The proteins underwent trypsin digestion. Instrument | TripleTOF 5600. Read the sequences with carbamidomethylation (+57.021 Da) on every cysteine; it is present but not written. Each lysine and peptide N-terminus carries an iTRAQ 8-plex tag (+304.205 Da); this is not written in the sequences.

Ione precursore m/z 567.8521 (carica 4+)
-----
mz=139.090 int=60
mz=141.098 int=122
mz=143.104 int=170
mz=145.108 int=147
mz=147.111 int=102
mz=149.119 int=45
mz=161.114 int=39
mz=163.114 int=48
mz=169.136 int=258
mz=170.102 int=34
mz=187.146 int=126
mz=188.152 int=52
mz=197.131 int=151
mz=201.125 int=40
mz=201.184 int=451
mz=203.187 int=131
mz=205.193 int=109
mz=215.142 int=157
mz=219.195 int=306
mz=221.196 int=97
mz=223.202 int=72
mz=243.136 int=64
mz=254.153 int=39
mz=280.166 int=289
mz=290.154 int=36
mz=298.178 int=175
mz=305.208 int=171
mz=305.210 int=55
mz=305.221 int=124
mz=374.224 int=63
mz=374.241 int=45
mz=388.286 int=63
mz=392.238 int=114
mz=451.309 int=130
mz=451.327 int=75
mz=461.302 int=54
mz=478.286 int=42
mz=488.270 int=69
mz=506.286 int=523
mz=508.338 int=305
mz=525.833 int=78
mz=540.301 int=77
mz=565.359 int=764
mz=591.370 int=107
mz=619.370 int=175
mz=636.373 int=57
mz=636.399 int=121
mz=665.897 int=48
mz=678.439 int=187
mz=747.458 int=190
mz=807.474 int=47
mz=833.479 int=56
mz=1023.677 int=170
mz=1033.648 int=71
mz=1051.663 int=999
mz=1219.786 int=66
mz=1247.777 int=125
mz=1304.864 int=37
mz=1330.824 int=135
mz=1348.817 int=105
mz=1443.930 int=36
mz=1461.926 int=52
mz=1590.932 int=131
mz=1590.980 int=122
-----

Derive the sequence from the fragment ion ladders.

The uncharged mass of the precursor at m/z 567.8521 (4+) is 2267.379 Da.

From the C-terminus, the y series, with water plus one proton (19.018) as its origin:
y1 451.327: +432.309 = K(+304.21)
y2 508.338: +57.011 = G
y3 565.359: +57.021 = G
y4 678.439: +113.080 = L/I
y5 807.474: +129.035 = E
Spacing between the final y ion and MH+: 1460.91 = an unassigned stretch

The b ladder begins at 1.007 (a proton) and is read from the N-terminus:
b1 392.238: +391.231 = S with the terminal +304.21
b2 506.286: +114.048 = N
b3 619.370: +113.084 = L/I
b4 1051.663: +432.293 = K(+304.21)
b6 1247.777: +196.114 = perhaps P + V (order unknown)
b7 1348.817: +101.040 = T

Given the precursor mass, the b ion at 1348.817 and the y ion at 807.474 break bonds that are 113.10 apart: L/I

These steps get as far as SNLK{196.114}TLELGGK, leaving the gaps open. L stands for leucine or isoleucine, which have the same mass.

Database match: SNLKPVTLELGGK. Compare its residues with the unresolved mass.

196.114: PV, 196.121 by calculation
The whole peptide comes to 2267.398 Da, against 2267.379 measured.

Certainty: secure
Labelled peaks: 1051.663 [b4] | 565.359 [y3] | 506.286 [b2] | 508.338 [y2] | 678.439 [y4] | 619.370 [b3] | 1023.677 [a4] | 1330.824 [b7-18] | 1247.777 [b6] | 1590.980 [b9] | 392.238 [b1] | 591.370 [a3] | 1348.817 [b7] | 540.301 [int PVTLE] | 451.327 [y1] | 1033.648 [b4-18] | 488.270 [b2-18] | 1219.786 [a6] | 305.210 [intact tag] | 1461.926 [b8] | 807.474 [y5] | 478.286 [a2] | 1443.930 [b8-18]